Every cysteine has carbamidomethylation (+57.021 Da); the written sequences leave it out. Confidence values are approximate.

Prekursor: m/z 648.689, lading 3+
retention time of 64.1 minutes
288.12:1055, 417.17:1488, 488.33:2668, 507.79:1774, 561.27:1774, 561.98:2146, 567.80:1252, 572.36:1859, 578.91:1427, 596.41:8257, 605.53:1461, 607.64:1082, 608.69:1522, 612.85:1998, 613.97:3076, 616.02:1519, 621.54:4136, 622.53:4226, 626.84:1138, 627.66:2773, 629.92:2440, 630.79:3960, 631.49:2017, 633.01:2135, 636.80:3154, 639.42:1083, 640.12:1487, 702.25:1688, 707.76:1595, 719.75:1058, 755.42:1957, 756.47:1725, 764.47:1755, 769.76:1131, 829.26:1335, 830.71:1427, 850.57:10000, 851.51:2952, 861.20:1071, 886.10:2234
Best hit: IMTAIQNGEKGVTIAEIR
Confidence in the match: almost certain, 99%
Lower-ranked matches: none
Modified residues: none; Chemical formula: C83H146N24O27S; Monoisotopic mass: 1943.0510 Da; Intensity explained: 30%; Bonds covered: 6 of 17; Precursor neutral mass: 1943.045 Da; Order taken from the database: I1-M2, T3-I5, Q6-G11, T13-I14, A15-E16, I17-R18
Fragment annotation: 288.12 y2, 417.17 y3 or b4, 488.33 y4, 572.36 b11++, 621.54 b12++, 702.25 y6, 707.76 y13++, 764.47 y14++ or b15++, 829.26 b16++ or b8, 850.57 y16++

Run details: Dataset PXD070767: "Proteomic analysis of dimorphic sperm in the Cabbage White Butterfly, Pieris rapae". Species: Pieris rapae rapae. The study characterizes the sperm proteome of the Cabbage White butterfly, comparing fertilizing eupyrene sperm with anucleate apyrene sperm. Sperm morphs were separated by panning from wild-caught adult males, pooled three males per biological replicate (six per morph), and analyzed label-free with technical replicates. Conditions of this sample: health: wild-caught adult male. Proteolysis: trypsin. Mass spectrometer Orbitrap Fusion Lumos, fragmentation CID. Fragments were measured at unit resolution, so match them within 0.5 m/z.